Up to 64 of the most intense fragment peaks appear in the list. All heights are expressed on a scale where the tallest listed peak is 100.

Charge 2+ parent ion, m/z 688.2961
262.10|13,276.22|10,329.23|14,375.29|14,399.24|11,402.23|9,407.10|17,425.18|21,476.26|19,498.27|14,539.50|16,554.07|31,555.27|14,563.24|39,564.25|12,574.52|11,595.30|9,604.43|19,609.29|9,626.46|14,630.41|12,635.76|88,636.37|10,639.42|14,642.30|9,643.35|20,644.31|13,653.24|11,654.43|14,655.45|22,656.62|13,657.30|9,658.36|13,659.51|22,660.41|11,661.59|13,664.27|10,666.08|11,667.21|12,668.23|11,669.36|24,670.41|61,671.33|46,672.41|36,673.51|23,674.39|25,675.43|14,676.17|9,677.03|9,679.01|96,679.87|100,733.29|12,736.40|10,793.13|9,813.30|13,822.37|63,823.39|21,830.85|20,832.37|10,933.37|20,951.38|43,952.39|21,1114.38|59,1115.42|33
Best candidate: C(+71.04)SYEMQSTVEK [0.70]
Precursor neutral mass: 1374.578 Da
Peaks accounted for:
262.10,b2
276.22,y2
375.29,y3
407.10,b3-18
425.18,b3
476.26,y4
554.07,b4
563.24,y5
564.25,y5 isotope
667.21,b5-18
679.01,precursor-18^2+
813.30,b6
822.37,y7
823.39,y7 isotope
933.37,y8-18
951.38,y8
952.39,y8 isotope
1114.38,y9
1115.42,y9 isotope

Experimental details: The sample was obtained from Magallana gigas. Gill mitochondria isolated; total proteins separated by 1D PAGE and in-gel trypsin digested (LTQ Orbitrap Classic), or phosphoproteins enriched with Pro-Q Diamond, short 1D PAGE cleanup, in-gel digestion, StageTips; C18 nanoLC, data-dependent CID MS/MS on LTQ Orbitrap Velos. Recorded for this sample: material: gill mitochondria; extract: phosphoprotein-enriched mitochondrial proteins. Cleavage enzyme: trypsin. Fragmentation technique: CID. The fragment scans are low resolution (about ±0.5 m/z).